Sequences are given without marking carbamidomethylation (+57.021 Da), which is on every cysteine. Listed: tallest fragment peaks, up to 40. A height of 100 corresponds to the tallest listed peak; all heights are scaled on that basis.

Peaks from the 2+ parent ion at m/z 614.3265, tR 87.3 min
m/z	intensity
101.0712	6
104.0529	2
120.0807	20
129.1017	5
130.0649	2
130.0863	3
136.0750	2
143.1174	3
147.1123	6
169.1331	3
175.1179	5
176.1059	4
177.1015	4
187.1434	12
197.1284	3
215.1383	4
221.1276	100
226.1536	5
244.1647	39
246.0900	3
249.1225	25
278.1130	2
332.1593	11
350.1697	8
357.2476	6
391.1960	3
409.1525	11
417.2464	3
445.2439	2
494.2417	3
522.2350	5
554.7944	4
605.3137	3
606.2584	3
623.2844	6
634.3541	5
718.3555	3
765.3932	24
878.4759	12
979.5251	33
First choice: TFTIMNYLPK
Confidence in the match: confident
Molecular formula: C58H90N12O15S
Theoretical neutral mass: 1226.6369 Da
Precursor error: +1.2 ppm
Share of listed intensity explained: 89%
Bonds covered: 7 of 9
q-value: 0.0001
Residues the ladder does not order: T1-F2, N6-Y7
Ions assigned:
101.0712	6	none
104.0529	2	immonium M
120.0807	20	immonium F
129.1017	5	y1-H2O
130.0649	2	none
130.0863	3	y1-NH3
136.0750	2	immonium Y
143.1174	3	none
147.1123	6	y1
169.1331	3	none
175.1179	5	none
176.1059	4	none
177.1015	4	none
187.1434	12	internal-TI-CO
197.1284	3	internal-TI-H2O
215.1383	4	internal-TI
221.1276	100	a2
226.1536	5	y2-H2O
244.1647	39	y2
246.0900	3	internal-MN
249.1225	25	b2
278.1130	2	internal-NY
332.1593	11	b3-H2O
350.1697	8	b3
357.2476	6	y3
391.1960	3	internal-NYL
409.1525	11	internal-MNY
417.2464	3	none
445.2439	2	b4-H2O
494.2417	3	none
522.2350	5	internal-IMNY
554.7944	4	y9-H2O++
605.3137	3	precursor-H2O++
606.2584	3	none
623.2844	6	none
634.3541	5	y5
718.3555	3	none
765.3932	24	y6
878.4759	12	y7
979.5251	33	y8

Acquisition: Sample species: Marchantia polymorpha. Sample conditions: run type: fraction series; material: thallus with rhizoids; pooled conditions: Tak-1, Tak-2, Mpfer-1, Mpmri-1; extract: strong cation exchange fractionation; fraction: SCX fraction 7. The proteins were cleaved with trypsin. Spectra were recorded on Q Exactive Plus using HCD fragmentation.